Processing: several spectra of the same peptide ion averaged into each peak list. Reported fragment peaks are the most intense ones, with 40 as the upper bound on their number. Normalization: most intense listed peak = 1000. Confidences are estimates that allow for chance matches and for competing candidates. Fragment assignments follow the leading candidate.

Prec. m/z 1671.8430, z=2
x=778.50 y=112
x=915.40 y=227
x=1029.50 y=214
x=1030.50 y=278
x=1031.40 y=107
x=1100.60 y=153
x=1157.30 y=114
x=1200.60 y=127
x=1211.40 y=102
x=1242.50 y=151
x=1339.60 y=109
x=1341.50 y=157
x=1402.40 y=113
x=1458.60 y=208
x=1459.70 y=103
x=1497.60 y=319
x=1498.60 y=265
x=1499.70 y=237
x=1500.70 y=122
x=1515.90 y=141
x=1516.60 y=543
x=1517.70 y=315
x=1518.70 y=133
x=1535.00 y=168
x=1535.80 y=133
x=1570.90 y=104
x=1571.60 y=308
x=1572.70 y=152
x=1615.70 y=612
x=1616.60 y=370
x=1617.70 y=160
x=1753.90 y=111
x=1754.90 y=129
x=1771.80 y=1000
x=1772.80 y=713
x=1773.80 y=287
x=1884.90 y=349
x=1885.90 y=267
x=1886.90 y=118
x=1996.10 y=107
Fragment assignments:
- 778.50: y(8)
- 1029.50: y(11)
- 1100.60: y(12)
- 1516.60: y(15)
- 1615.70: y(16)
- 1771.80: y(18)
- 1884.90: y(19)
- 1157.30: y(23)²⁺
- 1402.40: y(27)²⁺
- 1515.90: y(29)²⁺
- 1030.50: b(9)
- 1200.60: b(11)
- 1458.60: b(13)
- 1571.60: b(14)
- 1535.00: b(29)²⁺
- 1339.60: y(14)-NH3
- 915.40: y(9) or b(8)
- 1031.40: b(9) M+1
- 1459.70: b(13) M+1
- 1517.70: y(15) M+1
- 1572.70: b(14) M+1
- 1616.60: y(16) M+1
- 1772.80: y(18) M+1
- 1885.90: y(19) M+1
Peptide candidates:
1) IAQVQYLVDGLEEIGVVC[+57.0215]QQAGGHAAFVDAGK | probable
Molecular formula: C147H232N40O47S; Matched intensity: 72%; Cleavages seen: 12 of 31; Protein: Tryptophanase (tnaA, P0A853); Protein positions: 335-366

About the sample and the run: Organism: Escherichia coli. Fragmentation | CID. The fragment scans are low resolution (about ±0.5 m/z).